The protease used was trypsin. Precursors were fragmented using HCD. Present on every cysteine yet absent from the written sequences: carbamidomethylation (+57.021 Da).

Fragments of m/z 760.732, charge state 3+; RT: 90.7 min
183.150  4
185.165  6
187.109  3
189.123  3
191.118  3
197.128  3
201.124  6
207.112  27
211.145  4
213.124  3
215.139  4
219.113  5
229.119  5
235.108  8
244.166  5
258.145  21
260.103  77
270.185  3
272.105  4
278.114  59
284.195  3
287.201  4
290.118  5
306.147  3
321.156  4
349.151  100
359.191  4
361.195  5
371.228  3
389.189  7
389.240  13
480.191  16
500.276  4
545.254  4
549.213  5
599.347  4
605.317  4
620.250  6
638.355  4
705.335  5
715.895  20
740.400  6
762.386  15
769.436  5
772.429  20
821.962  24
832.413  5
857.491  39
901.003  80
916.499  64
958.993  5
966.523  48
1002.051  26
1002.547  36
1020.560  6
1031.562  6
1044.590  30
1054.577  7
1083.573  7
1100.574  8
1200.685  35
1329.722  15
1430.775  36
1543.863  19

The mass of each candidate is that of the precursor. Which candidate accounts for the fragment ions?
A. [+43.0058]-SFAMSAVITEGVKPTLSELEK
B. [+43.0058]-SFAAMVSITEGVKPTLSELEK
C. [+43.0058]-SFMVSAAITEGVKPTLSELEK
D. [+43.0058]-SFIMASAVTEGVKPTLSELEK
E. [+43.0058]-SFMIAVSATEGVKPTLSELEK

It is A, [+43.0058]-SFAMSAVITEGVKPTLSELEK. Matched b and y ions per candidate: 18 for A, 14 for B, 12 for C, 10 for D and 10 for E.

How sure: 99%
Ion assignments:
ion	m/z
y3+	389.240
y5+	605.317
y8+	916.499
y9+	1044.590
y11+	1200.685
y12+	1329.722
y13+	1430.775
y13++	715.895
y14+	1543.863
y14++	772.429
y15++	821.962
y16++	857.491
y17++	901.003
y18++	966.523
y19++	1002.051
b2+	278.114
b3+	349.151
b4+	480.191
y2-H2O+	258.145
y3-H2O+	371.228
y4-H2O+	500.276
b2-H2O+	260.103
b5-H2O+	549.213
b6-H2O+	620.250
b8-H2O+	832.413
a3+	321.156
int(FA-CO)	191.118
int(IT-H2O)	197.128
int(LS)	201.124
int(IT)	215.139
int(FA)	219.113
int(AMS-H2O)	272.105
int(AVI)	284.195
int(AMS)	290.118
int(MSAV)	389.189
y19++ 13C	1002.547